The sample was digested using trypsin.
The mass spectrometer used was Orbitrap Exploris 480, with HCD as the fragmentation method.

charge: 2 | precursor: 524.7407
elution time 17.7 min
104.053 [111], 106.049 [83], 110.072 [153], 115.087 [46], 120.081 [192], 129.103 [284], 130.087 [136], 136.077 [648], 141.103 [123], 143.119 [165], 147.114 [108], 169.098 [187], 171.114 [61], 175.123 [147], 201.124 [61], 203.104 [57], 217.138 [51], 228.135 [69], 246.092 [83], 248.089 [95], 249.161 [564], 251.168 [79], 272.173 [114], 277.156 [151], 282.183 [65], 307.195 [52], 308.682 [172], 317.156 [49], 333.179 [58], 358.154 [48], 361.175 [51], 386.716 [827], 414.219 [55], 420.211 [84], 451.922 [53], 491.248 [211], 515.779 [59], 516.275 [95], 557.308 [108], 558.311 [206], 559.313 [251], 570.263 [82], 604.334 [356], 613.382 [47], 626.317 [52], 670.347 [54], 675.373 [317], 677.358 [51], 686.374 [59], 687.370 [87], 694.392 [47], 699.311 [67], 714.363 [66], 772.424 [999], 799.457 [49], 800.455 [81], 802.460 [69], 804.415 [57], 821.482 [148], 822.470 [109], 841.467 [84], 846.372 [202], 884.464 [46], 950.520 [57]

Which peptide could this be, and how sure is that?
TTFEYMEK
Estimated confidence: firm

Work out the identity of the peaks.
ion	m/z
y1	147.114
y4	570.263
y5	699.311
y6	846.372
b2	203.104
y1-H2O	129.103
y1-NH3	130.087
immonium M	104.053
immonium F	120.081
immonium Y	136.077
Further peaks fit a co-eluting peptide: YLPALASGEK, charge 2, m/z 524.79; its peaks: b2 277.156, y3 333.179, y4 420.211, y5 491.248, y6 604.334, y7 675.373, y8 772.424